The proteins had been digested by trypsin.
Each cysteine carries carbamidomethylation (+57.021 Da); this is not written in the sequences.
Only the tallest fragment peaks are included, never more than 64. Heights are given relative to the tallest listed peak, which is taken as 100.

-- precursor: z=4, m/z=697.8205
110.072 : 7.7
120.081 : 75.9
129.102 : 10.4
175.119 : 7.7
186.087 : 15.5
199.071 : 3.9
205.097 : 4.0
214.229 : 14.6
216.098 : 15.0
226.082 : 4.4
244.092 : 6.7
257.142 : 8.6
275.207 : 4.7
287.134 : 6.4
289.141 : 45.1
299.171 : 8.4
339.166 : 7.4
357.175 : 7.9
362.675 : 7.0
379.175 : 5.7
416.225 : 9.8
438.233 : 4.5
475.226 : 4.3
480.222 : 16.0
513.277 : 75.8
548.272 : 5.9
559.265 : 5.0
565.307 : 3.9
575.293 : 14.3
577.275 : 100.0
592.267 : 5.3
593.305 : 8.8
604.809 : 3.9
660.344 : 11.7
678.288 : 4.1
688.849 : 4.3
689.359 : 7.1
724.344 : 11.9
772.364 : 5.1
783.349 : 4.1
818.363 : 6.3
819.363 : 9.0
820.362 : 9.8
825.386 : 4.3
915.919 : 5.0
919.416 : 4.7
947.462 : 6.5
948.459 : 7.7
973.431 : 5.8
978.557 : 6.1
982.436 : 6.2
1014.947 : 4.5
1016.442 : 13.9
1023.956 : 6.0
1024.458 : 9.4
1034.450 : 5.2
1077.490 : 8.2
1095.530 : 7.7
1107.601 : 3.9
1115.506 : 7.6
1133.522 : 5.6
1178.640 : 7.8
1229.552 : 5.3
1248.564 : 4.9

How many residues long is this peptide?
Residues: 25.

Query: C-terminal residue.
R (arginine).

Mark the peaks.
577.275 y5, 120.081 immonium F, 513.277 y5-CH4SO, 289.141 y5 2+, 480.222 y4, 186.087 internal GQ, 216.098 a2, 575.293 b5-H2O, 1016.442 b9-H2O, 724.344 y6, 660.344 y6-CH4SO, 416.225 y4-CH4SO, 1024.458 b19-NH3 2+, 819.363 y15-H2O 2+, 593.305 b5, 257.142 y5-CH4SO 2+, 1077.490 y10-CH4SO, 357.175 b3, 175.119 y1, 110.072 immonium H, 1115.506 b10-H2O, 339.166 b3-H2O, 362.675 y6 2+, 244.092 b2, 982.436 b18 2+, 1023.956 b19-H2O 2+, 973.431 b18-H2O 2+, 379.175 y3, 1133.522 b10, 1229.552 b11-H2O, 1034.450 b9, 772.364 b14-NH3 2+, 559.265 y5-H2O, 915.919 b17-H2O 2+, 919.416 b8, 438.233 b4-H2O, 226.082 b2-H2O, 825.386 y7, 565.307 a5

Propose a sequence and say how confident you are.
ENLVHPNDDVNKGQSSNDTFPTGM(ox)R [confident]
Likely also present: TNAENEFVTIKK, charge 2, m/z 697.37; its peaks: 275.207 y2, 287.134 b3, 978.557 y8, 1107.601 y9, 1178.640 y10